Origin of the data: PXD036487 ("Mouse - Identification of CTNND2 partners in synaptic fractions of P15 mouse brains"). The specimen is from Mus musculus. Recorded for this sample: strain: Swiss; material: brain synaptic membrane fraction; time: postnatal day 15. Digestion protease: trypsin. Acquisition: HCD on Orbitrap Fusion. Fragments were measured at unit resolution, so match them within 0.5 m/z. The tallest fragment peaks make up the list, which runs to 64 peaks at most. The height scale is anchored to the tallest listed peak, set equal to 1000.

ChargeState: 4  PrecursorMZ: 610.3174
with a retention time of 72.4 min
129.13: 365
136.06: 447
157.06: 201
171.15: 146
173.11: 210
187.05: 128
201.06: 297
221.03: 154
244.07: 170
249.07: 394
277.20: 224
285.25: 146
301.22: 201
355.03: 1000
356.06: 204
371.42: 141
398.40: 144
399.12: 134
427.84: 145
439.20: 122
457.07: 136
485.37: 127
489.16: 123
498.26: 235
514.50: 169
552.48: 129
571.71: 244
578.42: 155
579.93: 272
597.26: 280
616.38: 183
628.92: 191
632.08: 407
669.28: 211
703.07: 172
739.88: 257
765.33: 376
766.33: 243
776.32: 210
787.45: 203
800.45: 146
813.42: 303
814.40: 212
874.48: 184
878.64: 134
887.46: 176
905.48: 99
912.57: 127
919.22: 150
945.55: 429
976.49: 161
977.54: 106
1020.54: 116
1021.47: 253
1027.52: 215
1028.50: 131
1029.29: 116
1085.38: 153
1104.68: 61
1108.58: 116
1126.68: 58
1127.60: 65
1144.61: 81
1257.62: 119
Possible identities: {"LGVNDCVLRVNEVDVSEVVHSR": 0.99}
Elemental formula: C102H172N32O35S | Calculated monoisotopic mass: 2437.2384 Da | Error: +0.9 ppm | Matched intensity: 22% | Organism: Mus musculus | Residues whose order the peaks leave open: L1-G2, N4-C6, V7-E12, D14-V15, S16-E17, H20-R22
Labelled peaks:
* 136.06 = b3^2
* 157.06 = y1-H2O
* 171.15 = b2
* 399.12 = y3
* 498.26 = y4
* 514.50 = y9^2
* 597.26 = y5
* 813.42 = y7
* 912.57 = y8 or b17-H2O^2
* 919.22 = y16^2
* 1020.54 = b19^2
* 1027.52 = y9
* 1028.50 = y9+i
* 1108.58 = y10-H2O
* 1126.68 = y10